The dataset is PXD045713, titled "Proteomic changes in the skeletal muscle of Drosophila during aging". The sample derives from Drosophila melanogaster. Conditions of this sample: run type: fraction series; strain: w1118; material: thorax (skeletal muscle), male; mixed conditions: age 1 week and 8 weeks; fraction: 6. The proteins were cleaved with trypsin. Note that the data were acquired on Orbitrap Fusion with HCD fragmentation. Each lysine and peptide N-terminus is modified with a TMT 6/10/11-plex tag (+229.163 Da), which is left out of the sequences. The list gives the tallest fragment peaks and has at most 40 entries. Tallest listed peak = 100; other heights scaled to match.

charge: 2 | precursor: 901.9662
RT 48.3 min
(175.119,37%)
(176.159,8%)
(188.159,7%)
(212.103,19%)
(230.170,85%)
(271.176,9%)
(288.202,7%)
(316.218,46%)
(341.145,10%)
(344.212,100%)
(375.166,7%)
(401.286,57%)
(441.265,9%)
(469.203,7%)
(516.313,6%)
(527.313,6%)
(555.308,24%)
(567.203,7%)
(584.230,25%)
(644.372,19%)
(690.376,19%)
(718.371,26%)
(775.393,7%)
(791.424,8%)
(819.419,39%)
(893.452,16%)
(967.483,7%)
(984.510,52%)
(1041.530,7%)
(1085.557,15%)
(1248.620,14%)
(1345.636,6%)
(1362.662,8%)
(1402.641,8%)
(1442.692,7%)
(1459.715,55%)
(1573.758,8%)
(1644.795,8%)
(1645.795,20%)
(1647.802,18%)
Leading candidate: NPNYTPNEQDILR - 99%
Explained intensity: 89% | From protein: G protein alpha s subunit (Galphas, P20354) | Residues: 175-187 | Precursor neutral mass: 1801.918 Da | Residues the ladder does not order: P6-E8
Fragment annotation: b1 (344.21), tag ion (230.17), y3 (401.29), y12 (1459.72), y8 (984.51), a1 (316.22), b5 (819.42), y1 (175.12), b4 (718.37), internal PNEQD (584.23), b3 (555.31), internal PN (212.10), y5 (644.37), a4 (690.38), prec-NH3 2+ (893.45), y9 (1085.56), y10 (1248.62), internal PNE (341.15), y2-NH3 (271.18), b2 (441.27), b10 (1402.64), a5 (791.42), y11 (1362.66), internal PNEQ (469.20), y8-NH3 (967.48), internal PNY (375.17), y2 (288.20), y12-NH3 (1442.69), a3 (527.31), y4 (516.31), y11-NH3 (1345.64)